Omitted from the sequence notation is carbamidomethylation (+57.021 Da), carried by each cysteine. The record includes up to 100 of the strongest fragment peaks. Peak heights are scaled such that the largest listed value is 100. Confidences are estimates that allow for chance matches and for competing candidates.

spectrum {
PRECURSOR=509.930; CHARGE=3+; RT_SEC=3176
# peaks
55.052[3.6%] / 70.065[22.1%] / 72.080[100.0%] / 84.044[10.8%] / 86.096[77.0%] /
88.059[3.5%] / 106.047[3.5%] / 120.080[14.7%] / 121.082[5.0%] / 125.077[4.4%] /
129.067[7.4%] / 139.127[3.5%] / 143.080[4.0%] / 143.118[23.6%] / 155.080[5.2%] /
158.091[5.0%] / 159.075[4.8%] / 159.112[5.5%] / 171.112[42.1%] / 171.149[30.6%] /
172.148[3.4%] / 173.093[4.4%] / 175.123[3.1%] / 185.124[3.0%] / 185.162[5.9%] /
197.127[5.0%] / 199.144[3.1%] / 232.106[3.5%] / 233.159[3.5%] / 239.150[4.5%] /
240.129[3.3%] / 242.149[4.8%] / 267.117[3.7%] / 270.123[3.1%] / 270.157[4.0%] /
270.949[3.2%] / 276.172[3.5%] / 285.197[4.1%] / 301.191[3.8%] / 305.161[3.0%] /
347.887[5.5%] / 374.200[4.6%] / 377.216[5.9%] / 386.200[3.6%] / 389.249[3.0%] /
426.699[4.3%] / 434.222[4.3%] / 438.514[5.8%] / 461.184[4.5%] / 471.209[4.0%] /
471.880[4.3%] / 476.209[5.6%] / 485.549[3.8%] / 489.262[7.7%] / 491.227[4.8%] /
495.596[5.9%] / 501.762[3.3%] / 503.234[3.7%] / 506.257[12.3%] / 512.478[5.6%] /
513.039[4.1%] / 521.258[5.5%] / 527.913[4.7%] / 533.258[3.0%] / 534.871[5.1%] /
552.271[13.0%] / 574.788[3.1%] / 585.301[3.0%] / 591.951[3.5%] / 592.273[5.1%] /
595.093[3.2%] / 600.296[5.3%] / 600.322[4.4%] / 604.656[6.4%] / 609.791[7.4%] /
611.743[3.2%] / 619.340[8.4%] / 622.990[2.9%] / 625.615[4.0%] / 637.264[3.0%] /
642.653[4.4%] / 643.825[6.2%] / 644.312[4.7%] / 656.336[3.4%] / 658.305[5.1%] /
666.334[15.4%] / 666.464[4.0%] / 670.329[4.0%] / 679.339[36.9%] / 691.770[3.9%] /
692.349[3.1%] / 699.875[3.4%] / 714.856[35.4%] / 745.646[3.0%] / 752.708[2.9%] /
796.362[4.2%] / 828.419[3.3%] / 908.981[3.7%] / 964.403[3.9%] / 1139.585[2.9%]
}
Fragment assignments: none made
ID: none found

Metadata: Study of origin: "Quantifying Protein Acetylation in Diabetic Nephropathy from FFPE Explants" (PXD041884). Sample organism: Homo sapiens. Experimental condition: material: kidney explant tissue (formalin-fixed paraffin-embedded); clinical group: non-diabetic control. The peptides result from digestion with trypsin. Fragmentation by CID; spectra measured on 6550 iFunnel Q-TOF LC/MS.